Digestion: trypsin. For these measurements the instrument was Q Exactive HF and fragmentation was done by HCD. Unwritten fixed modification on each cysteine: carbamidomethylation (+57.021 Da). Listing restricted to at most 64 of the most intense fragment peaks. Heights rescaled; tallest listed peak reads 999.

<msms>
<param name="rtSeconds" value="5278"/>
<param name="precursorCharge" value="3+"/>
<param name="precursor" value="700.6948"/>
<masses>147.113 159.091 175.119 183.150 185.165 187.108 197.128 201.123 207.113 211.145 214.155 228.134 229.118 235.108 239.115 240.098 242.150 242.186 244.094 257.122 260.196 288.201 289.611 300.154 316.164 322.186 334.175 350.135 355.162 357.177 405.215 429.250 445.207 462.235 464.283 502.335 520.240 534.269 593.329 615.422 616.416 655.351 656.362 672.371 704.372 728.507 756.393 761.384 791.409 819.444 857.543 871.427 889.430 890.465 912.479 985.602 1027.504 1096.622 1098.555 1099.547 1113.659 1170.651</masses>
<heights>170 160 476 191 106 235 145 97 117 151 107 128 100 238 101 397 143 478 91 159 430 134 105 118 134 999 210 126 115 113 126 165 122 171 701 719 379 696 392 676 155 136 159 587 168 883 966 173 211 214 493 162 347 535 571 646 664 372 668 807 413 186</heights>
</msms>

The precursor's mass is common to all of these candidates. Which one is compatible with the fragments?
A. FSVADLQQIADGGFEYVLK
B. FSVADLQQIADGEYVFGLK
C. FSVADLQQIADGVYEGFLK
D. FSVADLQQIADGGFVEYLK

Answer: C
Matched b and y ion counts: 11 for A, 12 for B, 14 for C and 11 for D.

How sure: 99%
Peak annotations: 147.113 [y1]; 207.113 [a2]; 235.108 [b2]; 242.186 [y2-H2O]; 244.094 [ADG internal]; 260.196 [y2]; 300.154 [ADL internal]; 316.164 [b3-H2O]; 334.175 [b3]; 350.135 [YEG internal]; 357.177 [DLQ internal]; 405.215 [b4]; 464.283 [y4]; 520.240 [b5]; 593.329 [y5]; 756.393 [y6]; 761.384 [b7]; 871.427 [b8-H2O]; 889.430 [b8]; 912.479 [y8]; 1027.504 [y9]; 1098.555 [y10]